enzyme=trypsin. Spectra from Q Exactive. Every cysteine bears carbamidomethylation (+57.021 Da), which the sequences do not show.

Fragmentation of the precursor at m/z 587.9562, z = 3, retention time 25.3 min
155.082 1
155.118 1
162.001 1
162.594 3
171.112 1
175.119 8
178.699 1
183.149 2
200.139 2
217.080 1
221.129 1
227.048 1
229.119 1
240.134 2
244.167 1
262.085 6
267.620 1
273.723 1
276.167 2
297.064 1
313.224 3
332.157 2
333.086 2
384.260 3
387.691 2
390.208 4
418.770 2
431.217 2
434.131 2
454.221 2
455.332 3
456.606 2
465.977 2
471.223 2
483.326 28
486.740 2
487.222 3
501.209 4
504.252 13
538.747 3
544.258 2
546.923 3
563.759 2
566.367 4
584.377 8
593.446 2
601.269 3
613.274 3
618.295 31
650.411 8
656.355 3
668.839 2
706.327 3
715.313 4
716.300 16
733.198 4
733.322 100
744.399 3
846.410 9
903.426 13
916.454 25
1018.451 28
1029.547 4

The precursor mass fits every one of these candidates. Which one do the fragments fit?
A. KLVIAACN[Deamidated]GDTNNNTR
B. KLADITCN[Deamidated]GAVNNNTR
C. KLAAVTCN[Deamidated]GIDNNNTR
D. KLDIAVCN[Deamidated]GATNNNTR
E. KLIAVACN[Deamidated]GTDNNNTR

KLAAVTCN[Deamidated]GIDNNNTR (C). Count the b and y ions that match: 5 for A, 6 for B, 16 for C, 6 for D and 7 for E.

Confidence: very strong
Fragment assignments: int. AV 171.112 | y1 175.119 | int. ID 229.119 | int. TC 262.085 | y2 276.167 | b3 313.224 | int. CN[Deamidated]G 333.086 | b4 384.260 | y3 390.208 | int. TCN[Deamidated]G 434.131 | a5 455.332 | b5 483.326 | y4-NH3 487.222 | y4 504.252 | b6-H2O 566.367 | b6 584.377 | y5-NH3 601.269 | y5 618.295 | y6-H2O 715.313 | y6-NH3 716.300 | y6 733.322 | b7 744.399 | y7 846.410 | y8 903.426 | b9 916.454 | y9 1018.451 | b10 1029.547